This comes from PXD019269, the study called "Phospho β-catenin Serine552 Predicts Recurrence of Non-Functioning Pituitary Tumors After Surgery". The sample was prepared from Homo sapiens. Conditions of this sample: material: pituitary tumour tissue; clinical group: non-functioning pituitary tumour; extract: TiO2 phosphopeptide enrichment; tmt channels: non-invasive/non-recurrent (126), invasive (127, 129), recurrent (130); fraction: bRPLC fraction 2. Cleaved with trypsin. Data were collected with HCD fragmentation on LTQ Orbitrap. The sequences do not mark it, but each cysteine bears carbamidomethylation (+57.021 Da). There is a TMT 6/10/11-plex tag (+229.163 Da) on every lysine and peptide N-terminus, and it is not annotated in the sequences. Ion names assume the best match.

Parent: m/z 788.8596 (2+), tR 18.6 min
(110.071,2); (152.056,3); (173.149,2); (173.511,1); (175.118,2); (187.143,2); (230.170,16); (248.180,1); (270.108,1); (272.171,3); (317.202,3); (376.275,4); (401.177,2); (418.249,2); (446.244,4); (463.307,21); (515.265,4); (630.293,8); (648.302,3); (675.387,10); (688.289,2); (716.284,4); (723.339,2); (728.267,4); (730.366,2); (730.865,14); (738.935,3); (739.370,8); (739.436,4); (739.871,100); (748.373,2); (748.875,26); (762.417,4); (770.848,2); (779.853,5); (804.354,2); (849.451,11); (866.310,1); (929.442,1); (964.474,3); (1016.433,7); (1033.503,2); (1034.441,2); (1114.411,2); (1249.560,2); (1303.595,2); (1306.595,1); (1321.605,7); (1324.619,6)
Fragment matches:
* 376.275 = y1
* 463.307 = y2
* 675.387 = y4
* 762.417 = y5
* 849.451 = y6
* 964.474 = y7
* 317.202 = b1
* 446.244 = b2
* 728.267 = b4
* 1114.411 = b8
* 1033.503 = y8-H3PO4
* 515.265 = b3-H3PO4
* 630.293 = b4-H3PO4
* 804.354 = b6-H3PO4
* 1016.433 = b8-H3PO4
* 418.249 = a2
* 739.871 = prec-H3PO4++
* 779.853 = prec-H2O++
* 230.170 = intact tag
Candidate sequences:
#1 SES[Phospho]DSSPDSK 99%
Precursor mass error: -1.6 ppm
Share of listed intensity explained: 65%
Bond coverage: 8 of 9
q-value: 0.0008
Protein: Serine/arginine repetitive matrix protein 2 (SRRM2, Q9UQ35)
Stretches of unproven order: P7-D8